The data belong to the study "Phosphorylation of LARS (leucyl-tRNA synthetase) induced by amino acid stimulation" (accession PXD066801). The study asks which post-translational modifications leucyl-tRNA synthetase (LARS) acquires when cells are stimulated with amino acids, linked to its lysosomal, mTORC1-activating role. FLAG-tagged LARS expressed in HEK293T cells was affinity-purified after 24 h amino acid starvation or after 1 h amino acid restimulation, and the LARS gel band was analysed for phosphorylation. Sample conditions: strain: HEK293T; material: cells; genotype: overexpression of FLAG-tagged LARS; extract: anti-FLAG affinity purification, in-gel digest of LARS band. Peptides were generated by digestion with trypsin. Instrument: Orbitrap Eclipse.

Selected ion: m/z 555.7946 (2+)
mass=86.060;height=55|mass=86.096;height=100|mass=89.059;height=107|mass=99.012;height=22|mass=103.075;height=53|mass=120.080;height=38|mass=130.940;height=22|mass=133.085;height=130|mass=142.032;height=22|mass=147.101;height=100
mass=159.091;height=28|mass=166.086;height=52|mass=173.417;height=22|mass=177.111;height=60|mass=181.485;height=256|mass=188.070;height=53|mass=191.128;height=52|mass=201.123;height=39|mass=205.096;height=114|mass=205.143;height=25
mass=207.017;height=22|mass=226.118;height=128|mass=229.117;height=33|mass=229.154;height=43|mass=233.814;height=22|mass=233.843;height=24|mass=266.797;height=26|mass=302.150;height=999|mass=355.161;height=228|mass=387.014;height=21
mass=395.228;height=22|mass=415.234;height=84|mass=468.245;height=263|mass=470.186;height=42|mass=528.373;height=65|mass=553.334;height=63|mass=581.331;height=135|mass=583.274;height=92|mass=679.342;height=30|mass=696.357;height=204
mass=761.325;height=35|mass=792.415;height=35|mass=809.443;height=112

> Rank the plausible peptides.
LDPQELLPW (prob. 99%)

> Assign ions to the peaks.
- L/I immonium, 86.096
- W immonium, 159.091
- a(2), 201.123
- y(1), 205.096
- internal-PQ, 226.118
- b(2), 229.117
- y(2), 302.150
- internal-PQE, 355.161
- y(3), 415.234
- internal-PQEL, 468.245
- internal-DPQE, 470.186
- internal-PQELL, 581.331
- b(5), 583.274
- b(6)-NH3, 679.342
- b(6), 696.357
- b(7)-NH3, 792.415
- b(7), 809.443

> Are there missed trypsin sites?
There are none.

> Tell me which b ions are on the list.
b2, b5, b6 and b7.